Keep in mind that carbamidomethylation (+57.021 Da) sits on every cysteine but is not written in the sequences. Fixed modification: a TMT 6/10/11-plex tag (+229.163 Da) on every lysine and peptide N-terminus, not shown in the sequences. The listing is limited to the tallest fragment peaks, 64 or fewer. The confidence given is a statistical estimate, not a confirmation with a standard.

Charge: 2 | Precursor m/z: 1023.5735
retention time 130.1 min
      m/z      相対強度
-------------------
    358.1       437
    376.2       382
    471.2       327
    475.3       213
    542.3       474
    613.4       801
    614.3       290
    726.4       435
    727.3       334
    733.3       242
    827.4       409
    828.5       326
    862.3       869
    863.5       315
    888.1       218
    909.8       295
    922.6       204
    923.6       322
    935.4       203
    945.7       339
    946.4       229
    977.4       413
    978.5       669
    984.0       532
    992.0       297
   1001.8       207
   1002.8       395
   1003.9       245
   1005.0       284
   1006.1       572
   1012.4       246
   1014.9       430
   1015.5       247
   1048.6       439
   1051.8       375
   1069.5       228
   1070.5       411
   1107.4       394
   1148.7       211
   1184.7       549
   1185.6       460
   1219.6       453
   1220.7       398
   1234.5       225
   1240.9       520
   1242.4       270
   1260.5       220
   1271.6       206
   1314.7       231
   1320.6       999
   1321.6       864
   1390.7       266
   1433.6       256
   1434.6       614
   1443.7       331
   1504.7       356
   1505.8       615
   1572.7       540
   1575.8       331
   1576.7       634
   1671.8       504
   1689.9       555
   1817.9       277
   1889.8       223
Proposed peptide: QLAALTLEDEEEVK
Chance of being right: 99%
Modifications: only the fixed ones
Mass error: +1.3 ppm
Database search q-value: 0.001
Organism: Homo sapiens
Measured neutral mass: 2045.132 Da
Fragment assignments:
- b1, 358.1
- y1, 376.2
- b2, 471.2
- y2, 475.3
- b3, 542.3
- b4, 613.4
- b4 13C, 614.3
- b5, 726.4
- y4, 733.3
- b6, 827.4
- y5, 862.3
- b7-H2O, 922.6
- b7-NH3, 923.6
- y6, 977.4
- precursor-H2O^2, 1014.9
- precursor-NH3^2, 1015.5
- b8, 1069.5
- b9, 1184.7
- b9 13C, 1185.6
- y8, 1219.6
- y8 13C, 1220.7
- y9, 1320.6
- y9 13C, 1321.6
- y10, 1433.6
- y11, 1504.7
- y12, 1575.8

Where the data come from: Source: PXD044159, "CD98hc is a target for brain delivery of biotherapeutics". Sampled organism(s): Homo sapiens. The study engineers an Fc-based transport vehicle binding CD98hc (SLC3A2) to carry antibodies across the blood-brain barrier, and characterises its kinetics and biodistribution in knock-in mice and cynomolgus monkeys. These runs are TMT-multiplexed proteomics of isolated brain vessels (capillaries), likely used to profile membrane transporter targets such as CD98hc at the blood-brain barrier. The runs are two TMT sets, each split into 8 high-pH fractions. The peptides come from proteins digested with trypsin. Note that the data were acquired on Orbitrap Fusion with CID fragmentation. The fragment scans are low resolution (about ±0.5 m/z).